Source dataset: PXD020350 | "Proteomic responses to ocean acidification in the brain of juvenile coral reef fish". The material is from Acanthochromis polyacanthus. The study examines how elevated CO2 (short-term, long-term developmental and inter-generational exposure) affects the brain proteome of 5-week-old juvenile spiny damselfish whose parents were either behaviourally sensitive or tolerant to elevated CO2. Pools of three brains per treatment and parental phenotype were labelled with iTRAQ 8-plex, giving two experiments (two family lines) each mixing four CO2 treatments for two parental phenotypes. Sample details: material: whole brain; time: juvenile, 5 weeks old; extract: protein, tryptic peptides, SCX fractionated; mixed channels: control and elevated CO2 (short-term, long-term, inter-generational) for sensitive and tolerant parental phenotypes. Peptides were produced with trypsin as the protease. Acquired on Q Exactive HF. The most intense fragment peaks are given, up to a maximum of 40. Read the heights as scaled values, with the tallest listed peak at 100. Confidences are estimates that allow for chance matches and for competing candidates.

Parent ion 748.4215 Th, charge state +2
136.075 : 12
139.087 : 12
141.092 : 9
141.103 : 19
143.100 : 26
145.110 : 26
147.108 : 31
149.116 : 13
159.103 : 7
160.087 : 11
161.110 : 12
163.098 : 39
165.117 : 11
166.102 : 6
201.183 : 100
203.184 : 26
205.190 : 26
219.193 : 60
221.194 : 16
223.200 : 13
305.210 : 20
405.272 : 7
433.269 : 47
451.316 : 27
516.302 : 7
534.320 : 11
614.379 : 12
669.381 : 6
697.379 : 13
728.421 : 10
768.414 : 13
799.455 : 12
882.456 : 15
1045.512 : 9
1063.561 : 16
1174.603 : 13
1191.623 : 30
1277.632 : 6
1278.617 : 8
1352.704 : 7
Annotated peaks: y1 +K[+304.2054] (451.316), y2 +Y (614.379), y3 +N (728.421), y4 +A (799.455), y6 +TY (1063.561), b1 +[+304.2054]-Q (433.269), b2 +T (534.320), b3 +Y (697.379), b4 +A (768.414), b5 +N (882.456), b6 +Y (1045.512), b2-H2O (516.302), a1 (405.272), a3 (669.381), immonium Y (136.075), intact tag (305.210)
Suggested sequence: [+304.2054]-QTYANYK[+304.2054]
Estimated probability: 0.99
Precursor error: -0.5 ppm; Backbone bonds with an ion: 6 of 6; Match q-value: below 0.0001; Measured neutral mass: 1494.828 Da